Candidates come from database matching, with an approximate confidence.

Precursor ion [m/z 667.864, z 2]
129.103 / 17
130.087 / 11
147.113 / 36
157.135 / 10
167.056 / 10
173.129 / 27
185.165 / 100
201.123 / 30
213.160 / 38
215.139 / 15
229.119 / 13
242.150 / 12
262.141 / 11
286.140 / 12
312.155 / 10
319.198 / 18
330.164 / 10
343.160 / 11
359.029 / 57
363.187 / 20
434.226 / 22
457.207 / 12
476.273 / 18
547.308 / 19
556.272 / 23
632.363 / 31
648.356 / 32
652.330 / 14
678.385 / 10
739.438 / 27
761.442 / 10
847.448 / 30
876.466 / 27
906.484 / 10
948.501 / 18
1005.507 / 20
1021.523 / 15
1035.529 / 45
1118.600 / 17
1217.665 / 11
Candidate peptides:
1. LSLDDLFE[Methyl]QIK, probability 85%
Mods: methylation on E8
Molecular formula: C61H99N13O20
Calculated mass: 1333.7129 Da
Backbone bonds with an ion: 5 of 10
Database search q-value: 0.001
Protein match: Translation initiation factor IF-2 (infB, P17889)
Organism: Bacillus subtilis
Precursor neutral mass: 1333.713 Da
Order not shown by the fragments: L1-S2, D5-L6, F7-I10
Fragment ions:
129.103 / 17 [y1-H2O]
130.087 / 11 [y1-NH3]
147.113 / 36 [y1]
157.135 / 10 [unassigned]
167.056 / 10 [unassigned]
173.129 / 27 [a2]
185.165 / 100 [unassigned]
201.123 / 30 [b2]
213.160 / 38 [unassigned]
215.139 / 15 [unassigned]
229.119 / 13 [unassigned]
242.150 / 12 [unassigned]
262.141 / 11 [unassigned]
286.140 / 12 [unassigned]
312.155 / 10 [unassigned]
319.198 / 18 [unassigned]
330.164 / 10 [unassigned]
343.160 / 11 [unassigned]
359.029 / 57 [unassigned]
363.187 / 20 [unassigned]
434.226 / 22 [unassigned]
457.207 / 12 [unassigned]
476.273 / 18 [unassigned]
547.308 / 19 [unassigned]
556.272 / 23 [unassigned]
632.363 / 31 [unassigned]
648.356 / 32 [unassigned]
652.330 / 14 [unassigned]
678.385 / 10 [y5]
739.438 / 27 [unassigned]
761.442 / 10 [unassigned]
847.448 / 30 [unassigned]
876.466 / 27 [unassigned]
906.484 / 10 [y7]
948.501 / 18 [unassigned]
1005.507 / 20 [unassigned]
1021.523 / 15 [y8]
1035.529 / 45 [unassigned]
1118.600 / 17 [unassigned]
1217.665 / 11 [unassigned]

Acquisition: The sample was obtained from Bacillus subtilis subsp. subtilis str. 168. Digestion: trypsin. The instrument used was Q Exactive.